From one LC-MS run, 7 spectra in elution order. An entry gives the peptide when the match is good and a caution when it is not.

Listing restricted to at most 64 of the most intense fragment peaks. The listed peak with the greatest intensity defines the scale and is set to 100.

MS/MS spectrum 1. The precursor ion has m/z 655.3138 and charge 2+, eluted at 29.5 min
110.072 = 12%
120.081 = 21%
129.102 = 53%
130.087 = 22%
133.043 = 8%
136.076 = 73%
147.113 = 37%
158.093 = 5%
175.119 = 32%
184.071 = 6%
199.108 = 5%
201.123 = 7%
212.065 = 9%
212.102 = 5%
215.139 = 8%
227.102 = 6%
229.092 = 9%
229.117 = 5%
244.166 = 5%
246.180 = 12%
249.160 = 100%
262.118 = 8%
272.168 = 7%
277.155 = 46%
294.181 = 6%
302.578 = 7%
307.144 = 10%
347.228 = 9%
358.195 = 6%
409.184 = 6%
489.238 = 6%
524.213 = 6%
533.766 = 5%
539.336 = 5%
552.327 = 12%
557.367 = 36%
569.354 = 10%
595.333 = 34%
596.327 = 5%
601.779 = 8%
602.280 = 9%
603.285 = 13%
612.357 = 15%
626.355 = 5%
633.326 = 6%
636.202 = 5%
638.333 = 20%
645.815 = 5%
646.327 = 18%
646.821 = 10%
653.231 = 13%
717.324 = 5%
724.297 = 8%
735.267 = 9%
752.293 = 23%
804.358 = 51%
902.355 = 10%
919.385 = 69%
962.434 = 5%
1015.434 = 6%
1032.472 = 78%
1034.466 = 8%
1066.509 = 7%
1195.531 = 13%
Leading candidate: IYIDSNNNAER isolated at M+1, firm, 99%
Monoisotopic mass: 1307.6106 Da
Bond coverage: 8 of 10
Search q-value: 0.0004
Protein: Uridine diphosphate glucose pyrophosphatase NUDT14 (GEV33_002899, A0A8J6LP06)
Labelled peaks: immonium Y at 136.08 | y1-NH3 at 158.09 | y1 at 175.12 | int. ID-CO at 201.12 | int. NN at 229.09 | int. ID at 229.12 | a2 at 249.16 | b2 at 277.16 | y4 at 489.24 | y5 at 603.29 | y6 at 717.32 | y7 at 804.36 | y8-NH3 at 902.36 | y8 at 919.39 | y9-NH3 at 1015.43 | y9 at 1032.47 | y10 at 1195.53

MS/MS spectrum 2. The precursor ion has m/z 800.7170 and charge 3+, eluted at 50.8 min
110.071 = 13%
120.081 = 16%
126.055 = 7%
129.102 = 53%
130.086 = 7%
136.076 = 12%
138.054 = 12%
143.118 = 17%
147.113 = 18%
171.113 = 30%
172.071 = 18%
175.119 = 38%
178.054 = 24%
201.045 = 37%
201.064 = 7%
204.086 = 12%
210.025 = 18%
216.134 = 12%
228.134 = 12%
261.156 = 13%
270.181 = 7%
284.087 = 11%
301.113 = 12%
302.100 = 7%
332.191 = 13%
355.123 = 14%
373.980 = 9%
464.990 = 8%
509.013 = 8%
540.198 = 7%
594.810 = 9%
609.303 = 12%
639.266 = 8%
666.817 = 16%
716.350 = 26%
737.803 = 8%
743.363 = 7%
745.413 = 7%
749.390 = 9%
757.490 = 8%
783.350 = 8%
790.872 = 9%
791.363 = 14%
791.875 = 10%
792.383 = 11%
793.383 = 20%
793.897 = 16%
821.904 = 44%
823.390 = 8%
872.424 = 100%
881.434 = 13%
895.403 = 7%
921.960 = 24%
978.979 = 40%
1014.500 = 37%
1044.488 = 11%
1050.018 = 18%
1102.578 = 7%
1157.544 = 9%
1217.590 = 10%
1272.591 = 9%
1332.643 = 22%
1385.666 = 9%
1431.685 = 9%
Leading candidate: GNEAANVTGPNGEPVRGSPYAADR isolated at M+1, good, 90%
Monoisotopic mass: 2398.1262 Da
Bond coverage: 10 of 23
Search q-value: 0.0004
Protein: Cullin-3 (GEV33_010066, A0A8J6HEJ6)
Labelled peaks: immonium Y at 136.08 | b2 at 172.07 | y1 at 175.12 | b3-NH3 at 284.09 | b3 at 301.11 | b4-NH3 at 355.12 | y11²⁺ at 594.81 | y22³⁺ at 743.36 | y15²⁺ at 793.38 | y16²⁺ at 821.90 | y17²⁺ at 872.42 | y18²⁺ at 921.96 | y19²⁺ at 978.98 | y20²⁺ at 1014.50 | y21²⁺ at 1050.02

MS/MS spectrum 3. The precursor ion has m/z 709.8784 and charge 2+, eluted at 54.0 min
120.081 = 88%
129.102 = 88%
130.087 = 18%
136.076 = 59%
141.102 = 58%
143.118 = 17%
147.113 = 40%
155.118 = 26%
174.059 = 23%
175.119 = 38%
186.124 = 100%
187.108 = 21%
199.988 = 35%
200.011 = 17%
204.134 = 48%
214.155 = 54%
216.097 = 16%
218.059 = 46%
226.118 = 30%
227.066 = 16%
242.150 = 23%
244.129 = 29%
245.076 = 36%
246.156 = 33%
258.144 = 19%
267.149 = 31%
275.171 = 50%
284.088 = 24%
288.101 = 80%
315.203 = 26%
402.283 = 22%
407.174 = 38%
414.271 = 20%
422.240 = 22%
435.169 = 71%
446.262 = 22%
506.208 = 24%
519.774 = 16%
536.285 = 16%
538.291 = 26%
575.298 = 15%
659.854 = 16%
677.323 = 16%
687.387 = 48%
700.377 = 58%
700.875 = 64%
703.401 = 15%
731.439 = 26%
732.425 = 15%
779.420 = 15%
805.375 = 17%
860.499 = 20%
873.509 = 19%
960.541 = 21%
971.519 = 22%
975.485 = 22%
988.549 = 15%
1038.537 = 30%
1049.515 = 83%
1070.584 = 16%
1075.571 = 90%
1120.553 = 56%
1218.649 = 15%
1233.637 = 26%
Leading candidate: [Carbamidomethyl]-KLAPVYDELGEK, fair, 70%; alternatively K[Carbamidomethyl]LAPVYDELGEK, speculative, 20%
The doubt is over which residue is modified.
Protein: Xaa-Pro dipeptidase (GEV33_007111, A0A8J6HBC0)
Labelled peaks for the leading candidate: y1-H2O at 129.10 | y1-NH3 at 130.09 | immonium Y at 136.08 | y1 at 147.11 | b1 at 186.12 | y2-H2O at 258.14 | y4 at 446.26 | y5 at 575.30 | precursor-H2O²⁺ at 700.88 | y9 at 1049.52 | y10 at 1120.55 | y11 at 1233.64

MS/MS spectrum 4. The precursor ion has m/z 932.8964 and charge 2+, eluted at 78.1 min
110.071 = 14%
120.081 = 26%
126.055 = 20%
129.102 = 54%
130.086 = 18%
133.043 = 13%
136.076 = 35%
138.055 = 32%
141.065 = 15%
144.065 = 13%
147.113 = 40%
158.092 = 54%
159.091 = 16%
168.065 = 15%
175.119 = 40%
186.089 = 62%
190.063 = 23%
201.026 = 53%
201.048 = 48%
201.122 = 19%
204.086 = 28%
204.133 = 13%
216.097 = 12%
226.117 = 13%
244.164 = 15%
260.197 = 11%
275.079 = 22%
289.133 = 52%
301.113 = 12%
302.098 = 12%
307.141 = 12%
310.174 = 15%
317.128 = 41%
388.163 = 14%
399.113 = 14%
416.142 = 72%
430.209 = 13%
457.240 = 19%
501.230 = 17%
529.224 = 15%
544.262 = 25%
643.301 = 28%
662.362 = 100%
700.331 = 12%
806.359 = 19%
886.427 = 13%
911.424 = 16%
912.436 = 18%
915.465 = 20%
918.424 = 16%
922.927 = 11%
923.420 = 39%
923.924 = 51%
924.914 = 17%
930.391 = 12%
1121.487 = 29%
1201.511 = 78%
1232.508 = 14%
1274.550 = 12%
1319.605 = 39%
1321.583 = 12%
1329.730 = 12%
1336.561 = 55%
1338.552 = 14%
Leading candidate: NADDISQE[Carbamidomethyl]EYGEFYK, speculative, 30%; alternatively NADDISQEE[Carbamidomethyl]YGEFYK, speculative, 25%; alternatively NADDISQEEYGE[Carbamidomethyl]FYK, speculative, 15%
The doubt is over which residue is modified.
Labelled peaks for the leading candidate: immonium F at 120.08 | y1-H2O at 129.10 | y1-NH3 at 130.09 | immonium Y at 136.08 | y1 at 147.11 | a2 at 158.09 | b2 at 186.09 | b3 at 301.11 | int. ADD at 302.10 | y2 at 310.17 | b4-NH3 at 399.11 | b4 at 416.14 | y3 at 457.24 | a5 at 501.23 | b5 at 529.22 | y5 at 643.30 | y6 at 806.36 | b8 at 930.39 | y8 at 1121.49 | y9-NH3 at 1232.51 | y10 at 1336.56

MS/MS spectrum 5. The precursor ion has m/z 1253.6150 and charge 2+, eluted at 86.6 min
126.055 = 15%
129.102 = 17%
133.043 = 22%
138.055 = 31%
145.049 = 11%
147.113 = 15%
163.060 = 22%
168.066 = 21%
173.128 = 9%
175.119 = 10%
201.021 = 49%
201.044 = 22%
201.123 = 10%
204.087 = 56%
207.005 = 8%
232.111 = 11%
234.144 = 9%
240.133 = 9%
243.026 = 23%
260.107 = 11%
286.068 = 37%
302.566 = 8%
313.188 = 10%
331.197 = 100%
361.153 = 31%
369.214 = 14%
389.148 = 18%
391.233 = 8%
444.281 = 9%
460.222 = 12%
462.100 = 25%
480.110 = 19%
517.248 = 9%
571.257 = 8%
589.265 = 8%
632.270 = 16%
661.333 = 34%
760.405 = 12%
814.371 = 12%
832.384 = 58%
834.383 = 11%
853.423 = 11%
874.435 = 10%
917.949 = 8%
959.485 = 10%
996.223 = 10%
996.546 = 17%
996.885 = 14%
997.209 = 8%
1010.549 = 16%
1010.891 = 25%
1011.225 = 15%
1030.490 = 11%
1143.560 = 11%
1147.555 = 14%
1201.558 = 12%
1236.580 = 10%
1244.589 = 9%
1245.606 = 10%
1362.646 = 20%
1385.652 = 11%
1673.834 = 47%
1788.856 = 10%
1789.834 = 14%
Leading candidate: TVC[Carbamidomethyl]VEKDPTLGGTC[Carbamidomethyl]LNVGC[Carbamidomethyl]IPSK isolated at M+1, firm, 99%
Monoisotopic mass: 2504.2073 Da
Bond coverage: 16 of 22
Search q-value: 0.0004
Protein: Dihydrolipoyl dehydrogenase (GEV33_007518, A0A8J6LIR6)
Labelled peaks: y1-H2O at 129.10 | immonium C(cam) at 133.04 | y1 at 147.11 | a2 at 173.13 | b2 at 201.12 | int. VC[Carbamidomethyl]-CO at 232.11 | y2 at 234.14 | int. VC[Carbamidomethyl] at 260.11 | y3-H2O at 313.19 | y3 at 331.20 | b3 at 361.15 | int. PTLG at 369.21 | int. C[Carbamidomethyl]VE at 389.15 | y4 at 444.28 | b4 at 460.22 | b5-H2O at 571.26 | b5 at 589.27 | y6 at 661.33 | y7 at 760.41 | b7-H2O at 814.37 | b7 at 832.38 | y8 at 874.44 | b9 at 1030.49 | b10 at 1143.56 | y10 at 1147.56 | precursor-NH3²⁺ at 1244.59 | y13 at 1362.65 | y16 at 1673.83 | y17 at 1788.86

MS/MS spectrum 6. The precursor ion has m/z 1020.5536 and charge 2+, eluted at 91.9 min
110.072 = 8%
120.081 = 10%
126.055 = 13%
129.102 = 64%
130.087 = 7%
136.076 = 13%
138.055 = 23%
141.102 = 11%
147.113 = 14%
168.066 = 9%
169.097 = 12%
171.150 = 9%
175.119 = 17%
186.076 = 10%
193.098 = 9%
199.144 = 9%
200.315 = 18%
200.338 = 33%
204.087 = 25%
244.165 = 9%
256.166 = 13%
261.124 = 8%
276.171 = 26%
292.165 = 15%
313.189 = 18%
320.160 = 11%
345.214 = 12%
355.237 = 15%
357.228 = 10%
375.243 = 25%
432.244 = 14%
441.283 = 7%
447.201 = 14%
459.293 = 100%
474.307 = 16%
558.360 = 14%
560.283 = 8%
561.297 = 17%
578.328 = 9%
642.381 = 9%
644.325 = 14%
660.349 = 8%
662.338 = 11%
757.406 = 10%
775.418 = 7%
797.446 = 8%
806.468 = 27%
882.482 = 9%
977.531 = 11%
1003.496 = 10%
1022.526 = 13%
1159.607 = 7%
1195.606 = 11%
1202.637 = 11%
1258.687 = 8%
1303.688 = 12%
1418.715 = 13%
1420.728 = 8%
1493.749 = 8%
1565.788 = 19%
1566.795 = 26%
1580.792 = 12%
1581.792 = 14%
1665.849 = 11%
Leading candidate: FKVVFDTGSSNLWVPSKK isolated at M+1, firm, 99%
Monoisotopic mass: 2038.0888 Da
Bond coverage: 9 of 17
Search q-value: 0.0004
Labelled peaks: immonium F at 120.08 | y1-H2O at 129.10 | y1-NH3 at 130.09 | y1 at 147.11 | b2 at 276.17 | int. PSK at 313.19 | y3-NH3 at 345.21 | b3-H2O at 357.23 | b3 at 375.24 | y4-H2O at 441.28 | y4 at 459.29 | b4 at 474.31 | y5 at 558.36 | y16²⁺ at 882.48 | y11 at 1202.64 | y12 at 1303.69 | y13 at 1418.72 | y14 at 1565.79 | y14 iso1 at 1566.80 | b14 at 1580.79 | b14 iso1 at 1581.79

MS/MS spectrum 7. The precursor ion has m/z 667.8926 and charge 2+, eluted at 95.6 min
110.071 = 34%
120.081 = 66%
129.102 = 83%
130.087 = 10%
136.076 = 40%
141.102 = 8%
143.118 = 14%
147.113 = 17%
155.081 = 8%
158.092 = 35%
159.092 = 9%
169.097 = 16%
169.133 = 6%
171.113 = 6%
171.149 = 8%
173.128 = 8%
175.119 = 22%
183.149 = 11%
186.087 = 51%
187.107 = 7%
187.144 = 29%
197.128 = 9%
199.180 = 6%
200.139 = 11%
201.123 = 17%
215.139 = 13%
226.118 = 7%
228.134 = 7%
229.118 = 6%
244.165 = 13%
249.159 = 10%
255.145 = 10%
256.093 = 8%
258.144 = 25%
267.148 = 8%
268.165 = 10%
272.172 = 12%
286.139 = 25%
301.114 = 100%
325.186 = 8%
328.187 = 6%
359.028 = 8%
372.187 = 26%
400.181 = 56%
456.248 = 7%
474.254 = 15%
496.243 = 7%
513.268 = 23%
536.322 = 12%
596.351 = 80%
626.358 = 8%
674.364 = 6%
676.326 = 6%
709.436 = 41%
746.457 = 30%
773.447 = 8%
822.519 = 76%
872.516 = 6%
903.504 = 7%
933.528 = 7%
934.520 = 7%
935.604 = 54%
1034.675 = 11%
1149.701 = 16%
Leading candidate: [Carbamidomethyl]-GADVIIIPAGVPR, fair, 70%
Labelled peaks: int. PA-CO at 141.10 | a2 at 158.09 | int. PA at 169.10 | int. VP-CO at 169.13 | y1 at 175.12 | b2 at 186.09 | int. VP at 197.13 | int. PAG at 226.12 | int. AGV at 228.13 | y2-NH3 at 255.15 | y2 at 272.17 | int. ADV at 286.14 | b3 at 301.11 | int. PAGV at 325.19 | int. DVI at 328.19 | a4 at 372.19 | b4 at 400.18 | b5 at 513.27 | y6 at 596.35 | b6 at 626.36 | y7 at 709.44 | y8 at 822.52 | y9 at 935.60 | y10 at 1034.68 | y11 at 1149.70

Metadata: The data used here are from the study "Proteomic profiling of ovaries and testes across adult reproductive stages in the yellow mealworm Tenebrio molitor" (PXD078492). The material is from Tenebrio molitor. Gonad proteins digested to peptides; EASY-nLC 1200 with C18 trap and 15 cm analytical column, 120-min gradient, Q Exactive HF, data-dependent acquisition. Recorded for this sample: material: ovary; time: 1 days post-eclosion. The protease used was trypsin. Recorded with HCD fragmentation (instrument: Q Exactive HF).